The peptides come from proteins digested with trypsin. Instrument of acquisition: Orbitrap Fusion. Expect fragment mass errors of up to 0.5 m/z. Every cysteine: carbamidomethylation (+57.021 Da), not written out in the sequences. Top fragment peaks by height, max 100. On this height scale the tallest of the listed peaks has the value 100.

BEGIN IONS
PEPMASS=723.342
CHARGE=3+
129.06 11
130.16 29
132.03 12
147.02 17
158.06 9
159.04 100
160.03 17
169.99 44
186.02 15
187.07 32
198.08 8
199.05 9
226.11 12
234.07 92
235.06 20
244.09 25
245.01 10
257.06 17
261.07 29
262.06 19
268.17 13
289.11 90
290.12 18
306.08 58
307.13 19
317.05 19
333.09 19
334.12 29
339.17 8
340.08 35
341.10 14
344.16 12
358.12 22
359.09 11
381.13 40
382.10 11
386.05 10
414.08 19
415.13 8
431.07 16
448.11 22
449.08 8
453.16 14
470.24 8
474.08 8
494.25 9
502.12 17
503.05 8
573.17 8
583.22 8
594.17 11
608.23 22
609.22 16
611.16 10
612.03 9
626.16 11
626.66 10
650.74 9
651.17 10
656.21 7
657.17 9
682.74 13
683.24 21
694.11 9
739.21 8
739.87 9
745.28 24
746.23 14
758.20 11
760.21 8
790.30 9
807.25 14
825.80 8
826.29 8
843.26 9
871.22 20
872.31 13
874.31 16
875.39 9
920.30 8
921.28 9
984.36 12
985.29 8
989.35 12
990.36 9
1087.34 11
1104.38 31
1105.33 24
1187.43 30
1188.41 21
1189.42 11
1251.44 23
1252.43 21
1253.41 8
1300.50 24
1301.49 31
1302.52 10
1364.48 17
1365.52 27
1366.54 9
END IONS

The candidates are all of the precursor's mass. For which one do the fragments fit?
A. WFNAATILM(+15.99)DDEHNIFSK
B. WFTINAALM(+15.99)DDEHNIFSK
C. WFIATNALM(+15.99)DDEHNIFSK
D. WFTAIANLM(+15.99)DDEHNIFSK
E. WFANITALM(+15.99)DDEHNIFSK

Final answer: A, WFNAATILM(+15.99)DDEHNIFSK. Matched b and y ions stand at 18 for A, 14 for B, 15 for C, 15 for D and 15 for E.

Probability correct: 99%
Explained peaks: 159.04 -> imm W; 234.07 -> y2+; 306.08 -> a2+; 381.13 -> y3+; 1104.38 -> y9+; 334.12 -> b2+; 1105.33 -> y9+ 13C; 745.28 -> y6+; 1251.44 -> y10+; 448.11 -> b3+; 608.23 -> y5+; 1252.43 -> y10+ 13C; 683.24 -> y11++; 147.02 -> y1+; 502.12 -> b4-NH3+; 1364.48 -> y11+; 874.31 -> y7+; 431.07 -> b3-NH3+; 746.23 -> y6+ 13C; 989.35 -> y8+; 382.10 -> y3+ 13C; 626.16 -> y10++; 129.06 -> y1-H2O+; 790.30 -> y13++; 875.39 -> y7+ 13C; 990.36 -> y8+ 13C; 494.25 -> y4+; 739.21 -> y12++; 573.17 -> b5-NH3+; 449.08 -> b3+ 13C; 825.80 -> y14++